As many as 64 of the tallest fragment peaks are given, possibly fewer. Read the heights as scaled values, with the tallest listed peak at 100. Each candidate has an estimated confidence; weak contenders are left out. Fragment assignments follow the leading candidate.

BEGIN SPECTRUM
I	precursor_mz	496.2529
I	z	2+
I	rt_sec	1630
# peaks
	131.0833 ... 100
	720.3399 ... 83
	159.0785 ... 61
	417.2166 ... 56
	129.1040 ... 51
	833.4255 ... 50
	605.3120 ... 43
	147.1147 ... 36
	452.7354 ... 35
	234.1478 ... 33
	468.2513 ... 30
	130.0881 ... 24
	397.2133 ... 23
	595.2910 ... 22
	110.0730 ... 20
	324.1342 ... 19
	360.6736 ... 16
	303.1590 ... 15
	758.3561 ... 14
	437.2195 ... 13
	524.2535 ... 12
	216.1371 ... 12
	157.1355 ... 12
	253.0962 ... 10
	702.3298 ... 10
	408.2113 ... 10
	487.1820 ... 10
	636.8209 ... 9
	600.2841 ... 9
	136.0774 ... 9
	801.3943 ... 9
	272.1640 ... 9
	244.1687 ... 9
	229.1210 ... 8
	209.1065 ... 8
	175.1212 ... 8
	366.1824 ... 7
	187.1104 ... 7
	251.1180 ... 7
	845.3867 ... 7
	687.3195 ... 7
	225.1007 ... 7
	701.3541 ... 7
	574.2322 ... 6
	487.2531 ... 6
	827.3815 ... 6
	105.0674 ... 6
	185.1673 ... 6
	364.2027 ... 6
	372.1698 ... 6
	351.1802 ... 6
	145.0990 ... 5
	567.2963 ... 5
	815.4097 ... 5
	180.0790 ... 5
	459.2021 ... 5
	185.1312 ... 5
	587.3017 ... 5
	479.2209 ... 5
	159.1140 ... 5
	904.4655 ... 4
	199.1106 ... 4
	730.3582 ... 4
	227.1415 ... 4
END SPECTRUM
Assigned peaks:
- y1, 147.1147
- y2, 234.1478
- y3, 397.2133
- y4, 468.2513
- y5, 605.3120
- y5 2+, 303.1590
- y6, 720.3399
- y6 2+, 360.6736
- y7, 833.4255
- y7 2+, 417.2166
- y8, 904.4655
- y8 2+, 452.7354
- b2, 159.0785
- b3, 272.1640
- b5, 524.2535
- b6, 595.2910
- b7, 758.3561
- b8, 845.3867
- y1-H2O, 129.1040
- y1-NH3, 130.0881
- y2-H2O, 216.1371
- y5-H2O, 587.3017
- y6-H2O, 702.3298
- y7-H2O, 815.4097
- y7-H2O 2+, 408.2113
- b8-H2O, 827.3815
- a2, 131.0833
- a3, 244.1687
- a6, 567.2963
- a7, 730.3582
- int AI-CO, 157.1355
- int AI, 185.1312
- int HA, 209.1065
- int DH-CO, 225.1007
- int ID, 229.1210
- int DH, 253.0962
- int DHA, 324.1342
- int IDH, 366.1824
- int HAY, 372.1698
- int AIDH, 437.2195
- int HAYS, 459.2021
- imm H, 110.0730
- imm Y, 136.0774
First choice: SAIDHAYSK (99%)
Precursor mass error: +14.3 ppm
Share of listed intensity explained: 87%
Source protein: Small ribosomal subunit protein bS20 (rpsT, A0AB35G214)
Specificity: one end was not made by the enzyme
Order not fixed by the main ion series: none

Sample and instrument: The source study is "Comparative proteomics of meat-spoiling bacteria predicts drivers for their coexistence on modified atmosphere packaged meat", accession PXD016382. Experimental condition: material: bacterial cells; medium: meat simulation medium; time: exponential growth phase. Proteolytic enzyme: trypsin. Acquired on Q Exactive HF-X with HCD.